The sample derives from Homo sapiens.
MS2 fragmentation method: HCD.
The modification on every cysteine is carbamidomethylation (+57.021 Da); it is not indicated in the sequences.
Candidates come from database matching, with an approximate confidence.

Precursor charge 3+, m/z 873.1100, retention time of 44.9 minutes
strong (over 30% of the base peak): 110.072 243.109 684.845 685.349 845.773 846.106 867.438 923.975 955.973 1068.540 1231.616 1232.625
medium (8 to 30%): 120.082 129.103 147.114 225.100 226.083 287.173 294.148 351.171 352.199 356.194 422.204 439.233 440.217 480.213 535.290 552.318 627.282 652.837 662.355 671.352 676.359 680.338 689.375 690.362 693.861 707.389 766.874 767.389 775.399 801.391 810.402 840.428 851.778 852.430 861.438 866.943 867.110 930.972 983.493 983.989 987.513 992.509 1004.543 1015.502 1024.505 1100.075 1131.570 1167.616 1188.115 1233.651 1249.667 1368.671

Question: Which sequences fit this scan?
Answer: QNLTLHPASSSLHYSLQLFEGM[Oxidation]K - confident, 99%

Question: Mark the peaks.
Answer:
147.114 → y1
294.148 → y2
351.171 → y3
480.213 → y4
627.282 → y5
1068.540 → y9
1231.616 → y10
1368.671 → y11
684.845 → y11^2
955.973 → y17^2
1024.505 → y18^2
1131.570 → y20^2
1188.115 → y21^2
243.109 → b2
356.194 → b3
707.389 → b6
1249.667 → b12
693.861 → b13^2
775.399 → b14^2
129.103 → y1-H2O
287.173 → y3-CH4SO
1004.543 → y9-CH4SO
1167.616 → y10-CH4SO
652.837 → y11-CH4SO^2
923.975 → y17-CH4SO^2
992.509 → y18-CH4SO^2
1015.502 → y18-H2O^2
225.100 → b2-H2O
226.083 → b2-NH3
439.233 → b4-H2O
440.217 → b4-NH3
552.318 → b5-H2O
689.375 → b6-H2O
690.362 → b6-NH3
1232.625 → b12-NH3
685.349 → b13-NH3^2
766.874 → b14-NH3^2
810.402 → b15-NH3^2
866.943 → b16-NH3^2
930.972 → b17-NH3^2
987.513 → b18-NH3^2
851.778 → precursor-CH4SO^3
867.110 → precursor-H2O^3
867.438 → precursor-NH3^3
352.199 → int TLH
110.072 → Imm-H
120.082 → Imm-F